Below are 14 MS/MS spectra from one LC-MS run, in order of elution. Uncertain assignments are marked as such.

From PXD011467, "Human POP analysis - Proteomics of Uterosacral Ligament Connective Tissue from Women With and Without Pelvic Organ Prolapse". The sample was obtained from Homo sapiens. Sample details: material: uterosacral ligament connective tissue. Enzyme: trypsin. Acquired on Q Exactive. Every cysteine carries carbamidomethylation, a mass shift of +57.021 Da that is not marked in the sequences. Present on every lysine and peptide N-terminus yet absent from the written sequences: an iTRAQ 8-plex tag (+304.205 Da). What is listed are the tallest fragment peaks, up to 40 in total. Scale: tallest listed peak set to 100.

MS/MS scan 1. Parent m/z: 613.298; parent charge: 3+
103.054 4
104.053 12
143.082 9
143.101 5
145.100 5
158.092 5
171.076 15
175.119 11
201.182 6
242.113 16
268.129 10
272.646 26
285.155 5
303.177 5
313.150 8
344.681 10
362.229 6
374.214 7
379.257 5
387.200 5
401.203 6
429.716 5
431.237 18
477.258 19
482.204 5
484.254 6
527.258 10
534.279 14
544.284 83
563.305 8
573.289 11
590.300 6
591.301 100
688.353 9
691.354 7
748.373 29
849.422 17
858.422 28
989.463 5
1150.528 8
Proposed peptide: GDGGPP(+15.99)GMTGFP(+15.99)GAAGR (confidence 0.75)
Neutral mass: 1836.872 Da
Marked peaks: 591.301 b4, 544.284 y6, 748.373 y8, 858.422 b7, 272.646 y6++, 477.258 b2, 431.237 y5, 849.422 y9, 242.113 int. P(+15.99)GA, 171.076 int. P(+15.99)G, 534.279 b3, 104.053 Imm-M, 175.119 y1, 573.289 b4-H2O, 268.129 int. GPP(+15.99), 527.258 y6-NH3, 143.082 int. AA, 688.353 b5, 1150.528 y12, 563.305 a4, 313.150 int. P(+15.99)GAA, 691.354 y7, 374.214 y4, 362.229 b1, 989.463 b8, 158.092 y1-NH3, 303.177 y3

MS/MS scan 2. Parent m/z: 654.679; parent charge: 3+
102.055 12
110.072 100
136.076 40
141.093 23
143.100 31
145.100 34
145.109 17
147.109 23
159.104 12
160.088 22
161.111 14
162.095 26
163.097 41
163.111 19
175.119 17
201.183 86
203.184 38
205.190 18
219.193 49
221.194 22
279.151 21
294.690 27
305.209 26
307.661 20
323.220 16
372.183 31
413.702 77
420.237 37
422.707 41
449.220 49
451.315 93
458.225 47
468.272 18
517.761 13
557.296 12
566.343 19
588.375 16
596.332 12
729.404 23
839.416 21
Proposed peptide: DHGETAFAVYDK picked at isotope +1 (confidence 0.99)
Modifications: only the fixed ones
Share of listed intensity explained: 51%
Organism: Homo sapiens
Neutral mass: 1961.015 Da (M+1 peak)
Marked peaks: 110.072 Imm-H, 451.315 y1, 413.702 b5-H2O++, 449.220 b6-H2O++, 458.225 b6++, 422.707 b5++, 136.076 Imm-Y, 420.237 b1, 372.183 b4++, 305.209 intact tag, 729.404 y3, 279.151 b2++, 307.661 b3++, 566.343 y2, 102.055 Imm-E, 557.296 b2

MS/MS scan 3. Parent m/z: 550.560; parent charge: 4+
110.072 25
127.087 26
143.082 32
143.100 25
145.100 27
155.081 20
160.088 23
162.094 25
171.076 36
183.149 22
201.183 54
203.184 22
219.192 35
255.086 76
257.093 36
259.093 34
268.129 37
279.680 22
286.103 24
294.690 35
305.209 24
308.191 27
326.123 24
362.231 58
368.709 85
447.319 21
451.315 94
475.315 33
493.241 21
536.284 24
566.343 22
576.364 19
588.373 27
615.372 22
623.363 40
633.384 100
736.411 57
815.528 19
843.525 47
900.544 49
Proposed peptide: GLTGPIGPP(+15.99)GPAGAP(+15.99)GDK (confidence 0.60)
Neutral mass: 2198.211 Da
Marked peaks: 633.384 b4, 451.315 y1, 368.709 y4++, 362.231 b1, 736.411 y4, 900.544 b7, 843.525 b6, 623.363 y3, 268.129 int. GPP(+15.99), 171.076 int. P(+15.99)G, 475.315 b2, 143.082 int. P(+15.99)G-CO, 127.087 int. GP-CO, 286.103 int. P(+15.99)GD, 305.209 intact tag, 536.284 y9-H2O++, 566.343 y2, 615.372 b4-H2O, 493.241 int. PP(+15.99)GPAG, 447.319 a2, 155.081 int. GP, 576.364 b3, 815.528 a6

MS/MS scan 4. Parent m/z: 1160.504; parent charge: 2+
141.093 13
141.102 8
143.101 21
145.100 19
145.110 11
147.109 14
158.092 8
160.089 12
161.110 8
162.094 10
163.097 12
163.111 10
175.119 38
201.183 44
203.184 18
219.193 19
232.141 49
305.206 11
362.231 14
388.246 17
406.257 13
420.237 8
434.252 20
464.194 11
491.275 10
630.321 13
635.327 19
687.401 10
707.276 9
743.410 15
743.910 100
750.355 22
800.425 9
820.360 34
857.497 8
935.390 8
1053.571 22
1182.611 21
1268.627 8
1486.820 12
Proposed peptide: TNDDQTMCLDINECER picked at isotope +2 (confidence 0.99)
Modifications: only the fixed ones
Share of listed intensity explained: 22%
Organism: Homo sapiens
Neutral mass: 2318.993 Da (M+2 peak)
Marked peaks: 175.119 y1, 820.360 y6, 750.355 b4, 635.327 b3, 406.257 b1, 464.194 y3, 707.276 y5, 158.092 y1-NH3, 935.390 y7

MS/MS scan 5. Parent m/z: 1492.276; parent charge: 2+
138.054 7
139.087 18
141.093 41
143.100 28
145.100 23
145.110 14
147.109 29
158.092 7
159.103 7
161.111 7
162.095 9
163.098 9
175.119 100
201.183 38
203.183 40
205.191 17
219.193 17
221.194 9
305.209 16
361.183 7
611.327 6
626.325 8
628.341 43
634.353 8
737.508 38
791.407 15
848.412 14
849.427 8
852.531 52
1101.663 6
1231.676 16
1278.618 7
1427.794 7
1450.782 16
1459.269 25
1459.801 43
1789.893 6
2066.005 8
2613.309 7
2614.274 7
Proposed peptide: KDLYANNVMSGGTTMYPGIADR picked at isotope +1 (confidence 0.45) / KDLYANNVLSGGTTM(+15.99)YPGIADR picked at isotope +3 (confidence 0.30) / KDLYANN(+0.98)VLSGGTTM(+15.99)YPGIADR picked at isotope +2 (confidence 0.05) / KDLYAN(+0.98)NVLSGGTTM(+15.99)YPGIADR picked at isotope +2 (confidence 0.05)
Neutral mass: 2982.537 Da (M+1 peak)
Marked peaks for the leading candidate: 175.119 y1, 852.531 b2, 628.341 y6, 737.508 b1, 791.407 y7, 361.183 y3, 158.092 y1-NH3, 1427.794 b7, 611.327 y6-NH3

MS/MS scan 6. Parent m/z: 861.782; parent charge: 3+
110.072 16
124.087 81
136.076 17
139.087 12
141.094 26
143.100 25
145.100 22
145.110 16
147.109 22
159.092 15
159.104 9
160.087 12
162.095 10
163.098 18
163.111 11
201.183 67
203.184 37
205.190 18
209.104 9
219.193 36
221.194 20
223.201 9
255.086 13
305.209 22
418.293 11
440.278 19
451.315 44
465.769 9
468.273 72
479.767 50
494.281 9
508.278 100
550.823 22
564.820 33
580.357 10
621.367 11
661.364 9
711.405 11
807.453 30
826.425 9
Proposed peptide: YPIE(+14.02)HGIITNWDDMEK (confidence 0.30)
Neutral mass: 2582.324 Da
Marked peaks: 508.278 b6++, 468.273 b1, 479.767 b5++, 451.315 y1, 564.820 b7++, 305.209 intact tag, 440.278 a1, 136.076 Imm-Y, 110.072 Imm-H, 159.092 Imm-W, 621.367 b8++, 711.405 y3, 580.357 y2, 661.364 int. PIE(+14.02)HGI, 826.425 y4

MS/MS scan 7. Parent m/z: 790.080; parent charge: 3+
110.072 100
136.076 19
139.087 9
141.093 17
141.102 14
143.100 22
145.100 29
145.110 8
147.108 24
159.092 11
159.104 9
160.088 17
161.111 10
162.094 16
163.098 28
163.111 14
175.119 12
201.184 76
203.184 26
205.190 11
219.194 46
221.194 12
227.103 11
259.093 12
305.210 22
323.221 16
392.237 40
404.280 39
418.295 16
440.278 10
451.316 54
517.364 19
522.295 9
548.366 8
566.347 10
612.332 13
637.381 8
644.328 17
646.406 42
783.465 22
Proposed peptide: VIEHIM(+15.99)EDLDTNADK picked at isotope +1 (confidence 0.95)
Modifications: oxidation on M6
Share of listed intensity explained: 43%
Organism: Homo sapiens
Neutral mass: 2367.218 Da (M+1 peak)
Marked peaks: 110.072 Imm-H, 451.316 y1, 646.406 b3, 392.237 b4++, 404.280 b1, 305.210 intact tag, 783.465 b4, 517.364 b2, 644.328 b8++, 566.347 y2, 522.295 b6++, 637.381 y3

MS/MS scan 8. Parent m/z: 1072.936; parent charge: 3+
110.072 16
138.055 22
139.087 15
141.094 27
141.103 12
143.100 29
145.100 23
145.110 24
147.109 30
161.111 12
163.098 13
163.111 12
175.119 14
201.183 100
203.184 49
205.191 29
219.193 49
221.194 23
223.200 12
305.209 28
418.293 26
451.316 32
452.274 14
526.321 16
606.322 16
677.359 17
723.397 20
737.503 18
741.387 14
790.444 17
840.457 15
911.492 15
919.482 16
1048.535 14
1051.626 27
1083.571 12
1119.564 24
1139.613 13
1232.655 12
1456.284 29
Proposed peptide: KQADLEKEELAEELASSLSGR picked at isotope +1 (confidence 0.99)
Modifications: only the fixed ones
Share of listed intensity explained: 21%
Organism: Homo sapiens
Neutral mass: 3215.786 Da (M+1 peak)
Marked peaks: 1051.626 b4, 1119.564 y11, 737.503 b1, 677.359 y7, 790.444 y8, 919.482 y9, 606.322 y6, 526.321 b4++, 175.119 y1, 1048.535 y10, 1232.655 y12

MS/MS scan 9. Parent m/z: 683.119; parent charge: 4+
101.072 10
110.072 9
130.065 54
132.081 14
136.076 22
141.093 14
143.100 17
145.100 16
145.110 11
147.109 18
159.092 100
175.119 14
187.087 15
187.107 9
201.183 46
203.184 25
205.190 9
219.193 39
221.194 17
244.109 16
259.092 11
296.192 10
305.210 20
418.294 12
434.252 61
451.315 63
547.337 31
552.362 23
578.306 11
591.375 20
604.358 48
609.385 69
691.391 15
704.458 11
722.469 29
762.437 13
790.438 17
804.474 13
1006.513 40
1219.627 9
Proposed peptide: EIGWTDVGGWTGQGGSILGTK picked at isotope +2 (confidence 0.98)
Modifications: only the fixed ones
Share of listed intensity explained: 59%
Organism: Homo sapiens
Neutral mass: 2728.447 Da (M+2 peak)
Marked peaks: 159.092 Imm-W, 609.385 y3, 451.315 y1, 434.252 b1, 604.358 b3, 1006.513 b6, 547.337 b2, 722.469 y4, 552.362 y2, 591.375 y3-H2O, 305.210 intact tag, 790.438 b4, 244.109 int. GW, 762.437 a4, 704.458 y4-H2O, 101.072 Imm-Q, 296.192 y3-H2O++, 1219.627 b9

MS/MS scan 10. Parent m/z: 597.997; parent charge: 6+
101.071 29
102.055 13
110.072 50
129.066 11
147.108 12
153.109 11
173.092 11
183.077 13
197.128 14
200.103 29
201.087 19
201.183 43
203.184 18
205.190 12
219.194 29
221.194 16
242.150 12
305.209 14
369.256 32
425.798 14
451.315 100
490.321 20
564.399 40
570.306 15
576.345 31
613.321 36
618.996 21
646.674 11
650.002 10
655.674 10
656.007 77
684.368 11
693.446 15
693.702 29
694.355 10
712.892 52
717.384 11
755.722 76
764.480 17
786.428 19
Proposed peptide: KLEGDASDFHEQIADLQAQIAELK picked at isotope +1 (confidence 0.90)
Modifications: only the fixed ones
Share of listed intensity explained: 76%
Organism: Homo sapiens
Neutral mass: 3581.938 Da (M+1 peak)
Marked peaks: 451.315 y1, 656.007 b12+++, 755.722 b15+++, 712.892 b8++, 110.072 Imm-H, 564.399 y2, 613.321 b11+++, 369.256 b1++, 576.345 b5++, 200.103 int. QA, 693.702 b13+++, 101.071 Imm-Q, 490.321 b3++, 201.087 int. AE, 786.428 b9++, 764.480 y4, 570.306 b10+++, 693.446 y3, 425.798 b2++, 305.209 intact tag, 183.077 int. AE-H2O, 102.055 Imm-E, 242.150 int. QI, 173.092 int. AE-CO, 717.384 b14+++

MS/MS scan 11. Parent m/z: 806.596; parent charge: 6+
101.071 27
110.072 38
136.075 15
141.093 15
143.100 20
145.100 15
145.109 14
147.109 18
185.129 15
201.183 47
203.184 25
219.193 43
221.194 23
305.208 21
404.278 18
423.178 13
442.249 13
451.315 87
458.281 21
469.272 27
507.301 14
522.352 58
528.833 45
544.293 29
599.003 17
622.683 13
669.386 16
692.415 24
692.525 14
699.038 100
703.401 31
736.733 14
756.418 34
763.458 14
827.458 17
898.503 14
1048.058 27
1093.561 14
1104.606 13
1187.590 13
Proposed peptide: YGVKPHDIFEANDLFENTNHTQVQSTLLALASM(+15.99)AK picked at isotope +3 (confidence 0.60) / YGVKPHDIFEANDLFENTN(+0.98)HTQVQSTLLALASM(+15.99)AK picked at isotope +2 (confidence 0.10) / YGVKPHDIFEANDLFEN(+0.98)TNHTQVQSTLLALASM(+15.99)AK picked at isotope +2 (confidence 0.10)
The extra dalton could be deamidation or an isotope peak.
Organism: Homo sapiens
Neutral mass: 4833.532 Da (M+3 peak)
Marked peaks for the leading candidate: 699.038 b13+++, 451.315 y1, 522.352 y2, 528.833 b4++, 110.072 Imm-H, 756.418 y4, 703.401 b7++, 1048.058 b13++, 101.071 Imm-Q, 469.272 b7+++, 599.003 b10+++, 827.458 y5, 669.386 y3, 136.075 Imm-Y, 185.129 int. LA, 763.458 y5-CH4SO, 1093.561 b23+++, 736.733 b14+++, 622.683 b11+++, 1104.606 b14++

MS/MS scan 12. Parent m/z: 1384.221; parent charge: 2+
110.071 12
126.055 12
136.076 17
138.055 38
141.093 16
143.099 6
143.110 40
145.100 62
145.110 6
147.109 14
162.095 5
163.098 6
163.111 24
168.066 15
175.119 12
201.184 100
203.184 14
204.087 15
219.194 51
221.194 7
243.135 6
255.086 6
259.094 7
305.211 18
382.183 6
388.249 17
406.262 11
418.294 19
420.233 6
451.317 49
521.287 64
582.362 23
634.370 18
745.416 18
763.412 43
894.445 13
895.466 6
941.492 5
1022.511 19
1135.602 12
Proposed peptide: TDLEMQIESLNEELAYMK picked at isotope +2 (confidence 0.95)
Modifications: only the fixed ones
Share of listed intensity explained: 36%
Neutral mass: 2766.427 Da (M+2 peak)
Marked peaks: 521.287 b2, 451.317 y1, 763.412 b4, 582.362 y2, 1022.511 b6, 745.416 y3, 305.211 intact tag, 634.370 b3, 136.076 Imm-Y, 894.445 b5, 1135.602 b7, 406.262 b1

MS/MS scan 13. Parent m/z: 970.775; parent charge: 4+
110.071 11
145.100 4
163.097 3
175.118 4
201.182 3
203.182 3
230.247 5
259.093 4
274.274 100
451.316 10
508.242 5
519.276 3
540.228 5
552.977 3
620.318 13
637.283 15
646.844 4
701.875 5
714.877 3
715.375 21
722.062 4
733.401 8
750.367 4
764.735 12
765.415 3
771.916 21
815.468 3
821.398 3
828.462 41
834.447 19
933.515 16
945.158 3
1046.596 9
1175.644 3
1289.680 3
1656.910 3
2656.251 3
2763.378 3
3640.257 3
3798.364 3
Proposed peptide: SGNTFRPEVHLLPPPSEELALNELVTLTCLAR picked at isotope +2 (confidence 0.90)
Modifications: only the fixed ones
Share of listed intensity explained: 55%
Neutral mass: 3879.071 Da (M+2 peak)
Marked peaks: 828.462 b12++, 771.916 b11++, 715.375 b10++, 834.447 y7, 933.515 y8, 637.283 int. PPPSEE, 620.318 y5, 764.735 b18+++, 110.071 Imm-H, 1046.596 y9, 733.401 y6, 540.228 int. PPSEE, 508.242 int. PPPSE, 646.844 b9++, 175.118 y1, 259.093 int. EE, 1289.680 y11, 1175.644 y10, 519.276 y4

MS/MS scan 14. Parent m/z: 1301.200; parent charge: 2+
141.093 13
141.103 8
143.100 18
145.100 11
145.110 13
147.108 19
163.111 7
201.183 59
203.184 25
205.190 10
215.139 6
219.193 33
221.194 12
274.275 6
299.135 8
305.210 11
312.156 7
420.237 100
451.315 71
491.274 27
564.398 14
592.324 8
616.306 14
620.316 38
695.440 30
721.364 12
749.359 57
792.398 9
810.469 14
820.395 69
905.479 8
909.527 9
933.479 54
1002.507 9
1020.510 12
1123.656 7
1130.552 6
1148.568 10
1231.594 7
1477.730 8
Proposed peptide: DAEEAISQTIDTIVDMIK picked at isotope +1 (confidence 0.99)
Modifications: only the fixed ones
Share of listed intensity explained: 69%
Organism: Homo sapiens
Neutral mass: 2600.385 Da (M+1 peak)
Marked peaks: 420.237 b1, 451.315 y1, 820.395 b5, 749.359 b4, 933.479 b6, 620.316 b3, 695.440 y3, 491.274 b2, 564.398 y2, 810.469 y4, 1020.510 b7, 721.364 a4, 305.210 intact tag, 1148.568 b8, 1002.507 b7-H2O, 909.527 y5, 792.398 a5, 905.479 a6, 592.324 a3, 1477.730 b11, 1231.594 b9-H2O, 1123.656 y7, 215.139 int. TI, 1130.552 b8-H2O